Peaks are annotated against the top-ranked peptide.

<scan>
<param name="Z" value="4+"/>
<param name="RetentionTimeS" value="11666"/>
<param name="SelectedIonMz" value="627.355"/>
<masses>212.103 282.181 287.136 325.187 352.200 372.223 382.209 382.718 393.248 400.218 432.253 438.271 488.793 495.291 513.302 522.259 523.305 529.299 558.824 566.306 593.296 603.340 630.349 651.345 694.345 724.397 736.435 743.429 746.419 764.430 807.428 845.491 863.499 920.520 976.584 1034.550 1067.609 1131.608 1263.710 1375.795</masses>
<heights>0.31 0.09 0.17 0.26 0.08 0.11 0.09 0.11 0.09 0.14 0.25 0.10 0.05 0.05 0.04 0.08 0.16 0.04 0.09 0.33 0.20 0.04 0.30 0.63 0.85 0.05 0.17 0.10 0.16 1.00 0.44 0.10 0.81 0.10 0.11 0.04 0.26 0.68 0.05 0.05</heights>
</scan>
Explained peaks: [(522.259, "y(4)"), (593.296, "y(5) +A"), (694.345, "y(6) +T"), (807.428, "y(7) +I"), (920.520, "y(8) +L"), (1034.550, "y(9) +N"), (1131.608, "y(10) +P"), (566.306, "y(10) 2+"), (352.200, "b(3) +HTI"), (651.345, "b(6) +LAD"), (764.430, "b(7) +I"), (382.718, "b(7) 2+"), (863.499, "b(8) +V"), (432.253, "b(8) 2+"), (976.584, "b(9) +I"), (488.793, "b(9) 2+"), (1375.795, "b(14)"), (529.299, "y(5)-CH4SO"), (630.349, "y(6)-CH4SO"), (743.429, "y(7)-CH4SO"), (1067.609, "y(10)-CH4SO"), (746.419, "b(7)-H2O"), (845.491, "b(8)-H2O"), (523.305, "b(10)-H2O 2+"), (558.824, "b(11)-H2O 2+"), (736.435, "a(7)"), (212.103, "internal-PN"), (287.136, "internal-SAAG"), (325.187, "internal-IPN"), (382.209, "internal-GIPN"), (438.271, "internal-IPNL")]
Plausible peptides: {"HTILADIVISAAGIPNLITADM(+15.99)IK": 0.99}
Molecular formula: C112H192N28O34S
Share of listed intensity explained: 93%
Bond coverage: 12 of 23
From protein: Bifunctional methylenetetrahydrofolate dehydrogenase/cyclohydrolase, mitochondrial (MTHFD2, P13995)
Residues: 243-266
Neutral mass: 2505.391 Da
Stretches of unproven order: H1-I3, L4-D6, S10-I14, D21-K24

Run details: Taxon: Homo sapiens. The sample: run type: fraction series; strain: HEK293; material: cells; dose: 250 µg peptide; fraction: 02. The peptides result from digestion with trypsin. The experiment used HCD for fragmentation.